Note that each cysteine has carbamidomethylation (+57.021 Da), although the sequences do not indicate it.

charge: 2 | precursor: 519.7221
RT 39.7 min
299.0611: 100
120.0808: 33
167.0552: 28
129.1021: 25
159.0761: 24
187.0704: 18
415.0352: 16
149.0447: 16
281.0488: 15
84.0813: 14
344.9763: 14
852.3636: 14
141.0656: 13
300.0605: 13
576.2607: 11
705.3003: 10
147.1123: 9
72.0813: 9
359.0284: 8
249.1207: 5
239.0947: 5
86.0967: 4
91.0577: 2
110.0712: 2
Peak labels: 147.1123: y1+ +K; 576.2607: y5+; 705.3003: y6+ +E; 852.3636: y7+ +F; 187.0704: b2+ +GE; 129.1021: y1-H2O+; 159.0761: a2+; 84.0813: imm K-NH3; 120.0808: imm F
First choice: GEFEEDGQK
ID confidence: 0.99
PTMs: none | Chemical formula: C43H63N11O19 | Theoretical neutral mass: 1037.4302 Da | Error: -0.5 ppm | Explained intensity: 38% | Cleavages seen: 4 of 8 | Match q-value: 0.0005 | Protein match: Peptidase (ydcP, Q88H64) | Position in protein: 366-374 | Measured neutral mass: 1037.430 Da | Residues the ladder does not order: G1-E2, E5-Q8

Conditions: Sample organism: Pseudomonas putida KT2440. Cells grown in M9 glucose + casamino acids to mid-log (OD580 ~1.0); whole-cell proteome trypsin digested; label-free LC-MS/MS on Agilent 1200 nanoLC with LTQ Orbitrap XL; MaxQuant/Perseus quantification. Sample conditions: strain: PaW85 (KT2440 isogenic); material: whole cells; genotype: rluA deletion; medium: M9 glucose + casamino acids; time: mid-log phase. Proteins were proteolysed with trypsin. Acquisition instrument: LTQ Orbitrap XL.